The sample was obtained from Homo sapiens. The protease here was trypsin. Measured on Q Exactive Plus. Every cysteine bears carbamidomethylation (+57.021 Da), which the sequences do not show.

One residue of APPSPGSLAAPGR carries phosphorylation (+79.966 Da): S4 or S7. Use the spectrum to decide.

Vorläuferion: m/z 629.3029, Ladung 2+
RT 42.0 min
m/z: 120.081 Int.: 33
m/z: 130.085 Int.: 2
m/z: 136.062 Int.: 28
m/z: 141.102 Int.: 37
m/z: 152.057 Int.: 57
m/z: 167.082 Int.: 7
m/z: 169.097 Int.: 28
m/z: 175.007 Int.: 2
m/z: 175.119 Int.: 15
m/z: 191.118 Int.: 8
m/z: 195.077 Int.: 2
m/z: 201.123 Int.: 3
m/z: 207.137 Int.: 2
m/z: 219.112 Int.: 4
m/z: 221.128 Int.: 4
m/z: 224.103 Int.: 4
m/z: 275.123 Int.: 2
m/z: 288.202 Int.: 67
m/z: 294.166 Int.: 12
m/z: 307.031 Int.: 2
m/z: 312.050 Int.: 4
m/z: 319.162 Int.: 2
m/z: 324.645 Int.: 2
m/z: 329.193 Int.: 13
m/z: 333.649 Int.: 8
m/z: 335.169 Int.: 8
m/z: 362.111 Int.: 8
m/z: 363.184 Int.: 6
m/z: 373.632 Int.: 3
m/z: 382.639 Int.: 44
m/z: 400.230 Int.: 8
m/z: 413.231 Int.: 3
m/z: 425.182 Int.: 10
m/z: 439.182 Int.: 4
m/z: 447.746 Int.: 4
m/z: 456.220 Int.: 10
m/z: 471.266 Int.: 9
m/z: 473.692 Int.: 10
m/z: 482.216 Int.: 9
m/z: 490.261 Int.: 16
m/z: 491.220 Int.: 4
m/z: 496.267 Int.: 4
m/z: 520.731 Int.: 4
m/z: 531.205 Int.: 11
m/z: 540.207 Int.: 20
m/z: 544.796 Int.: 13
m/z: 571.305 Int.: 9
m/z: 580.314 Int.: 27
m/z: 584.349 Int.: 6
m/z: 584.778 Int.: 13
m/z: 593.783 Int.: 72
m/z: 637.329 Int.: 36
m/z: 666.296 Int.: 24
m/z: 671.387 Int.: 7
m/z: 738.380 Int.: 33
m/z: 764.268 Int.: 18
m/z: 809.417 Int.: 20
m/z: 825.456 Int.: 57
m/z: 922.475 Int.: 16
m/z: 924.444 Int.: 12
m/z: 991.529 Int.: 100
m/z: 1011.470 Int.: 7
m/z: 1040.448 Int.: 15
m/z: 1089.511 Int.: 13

With the modification on S4 there is a fit to y9++ at 413.231, y7 at 671.387 and y9 at 825.456; with it on S7 there is not. The location is S4: APPS[+79.9663]PGSLAAPGR.

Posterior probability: 99%
Fragment assignments:
- 991.529: y11-H3PO4
- 593.783: y12++
- 825.456: y9
- 141.102: a2
- 169.097: b2
- 580.314: p-H3PO4++
- 175.119: y1
- 329.193: y3
- 584.778: y12-H2O++
- 1089.511: y11
- 544.796: y12-H3PO4++
- 471.266: y5
- 335.169: b4-H3PO4
- 400.230: y4
- 362.111: int. PPS[+79.9663]
- 671.387: y7
- 584.349: y6
- 447.746: y10-H3PO4++
- 496.267: y11-H3PO4++
- 201.123: int. SL
- 413.231: y9++